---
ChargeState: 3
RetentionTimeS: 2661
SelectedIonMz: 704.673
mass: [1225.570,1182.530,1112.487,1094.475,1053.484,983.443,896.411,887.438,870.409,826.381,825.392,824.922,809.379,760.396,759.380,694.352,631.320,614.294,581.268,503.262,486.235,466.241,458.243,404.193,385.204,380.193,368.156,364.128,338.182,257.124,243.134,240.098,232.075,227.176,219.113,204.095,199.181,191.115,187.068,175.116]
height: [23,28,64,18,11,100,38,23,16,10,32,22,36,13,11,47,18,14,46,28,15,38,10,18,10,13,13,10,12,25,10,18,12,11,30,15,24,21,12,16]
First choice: FAANVQQQLESSDLDQYR
Estimated probability: 0.99
Calculated monoisotopic mass: 2110.9920 Da; Share of listed intensity explained: 68%; Cleavages seen: 14 of 17; Protein match: ATP-dependent RNA helicase DeaD (deaD, A0A6L9JST2); Precursor neutral mass: 2110.997 Da
Ion assignments: y2 338.18, y3 466.24, y4 581.27, y5 694.35, y6 809.38, y7 896.41, y8 983.44, y9 1112.49, y10 1225.57, b2 219.11, b4 404.19, b5 503.26, b6 631.32, b7 759.38, b8 887.44, y9-H2O 1094.48, b5-NH3 486.24, b6-NH3 614.29, b8-NH3 870.41, int. LE 243.13, int. QQ 257.12

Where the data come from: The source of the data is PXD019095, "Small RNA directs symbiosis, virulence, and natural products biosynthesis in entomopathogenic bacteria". The sample originates from Photorhabdus laumondii. Proteins were digested with trypsin. Acquisition instrument: Q Exactive.